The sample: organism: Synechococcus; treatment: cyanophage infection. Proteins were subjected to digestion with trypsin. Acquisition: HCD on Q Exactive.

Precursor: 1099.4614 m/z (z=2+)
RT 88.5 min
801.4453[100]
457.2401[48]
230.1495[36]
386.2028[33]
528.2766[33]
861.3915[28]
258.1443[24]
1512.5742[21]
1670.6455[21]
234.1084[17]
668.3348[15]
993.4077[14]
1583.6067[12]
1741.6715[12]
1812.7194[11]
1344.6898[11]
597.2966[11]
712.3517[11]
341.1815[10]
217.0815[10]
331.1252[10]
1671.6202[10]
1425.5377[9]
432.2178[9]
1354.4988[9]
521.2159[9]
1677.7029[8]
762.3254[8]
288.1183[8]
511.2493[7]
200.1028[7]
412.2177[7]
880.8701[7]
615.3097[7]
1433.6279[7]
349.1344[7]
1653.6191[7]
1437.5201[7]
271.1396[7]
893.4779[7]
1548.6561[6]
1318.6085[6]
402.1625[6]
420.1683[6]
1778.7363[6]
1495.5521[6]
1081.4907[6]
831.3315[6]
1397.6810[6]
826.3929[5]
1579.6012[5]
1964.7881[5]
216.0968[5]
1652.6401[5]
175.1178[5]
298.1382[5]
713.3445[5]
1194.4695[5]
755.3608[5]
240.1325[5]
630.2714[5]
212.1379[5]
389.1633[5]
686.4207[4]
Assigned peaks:
mz,ion
200.1028,int QA
216.0968,y2-H2O
217.0815,y2-NH3
230.1495,a2
234.1084,y2
240.1325,b2-H2O
258.1443,b2
271.1396,int QAA
288.1183,int TAD
331.1252,y3-H2O
349.1344,y3
386.2028,b3
389.1633,int TADT
402.1625,y4-H2O
420.1683,y4
457.2401,b4
511.2493,b5-NH3
521.2159,y5
528.2766,b5
597.2966,b6-H2O
615.3097,b6
668.3348,b7-H2O
755.3608,b8-H2O
826.3929,b9-H2O
880.8701,b17-H2O^2
1194.4695,y11
1318.6085,b13
1354.4988,y12
1425.5377,y13
1433.6279,b14
1495.5521,y14-NH3
1512.5742,y14
1548.6561,b15
1583.6067,y15
1652.6401,y16-H2O
1653.6191,y16-NH3
1670.6455,y16
1677.7029,b16
1741.6715,y17
1778.7363,b17
1812.7194,y18
1964.7881,b19
Top hit: [Carbamidomethyl]-SLQAASASAC[Carbamidomethyl]DKADDETADTN
Match confidence: low, 40%
Runners-up: other (low, 60%)
Measured neutral mass: 2196.908 Da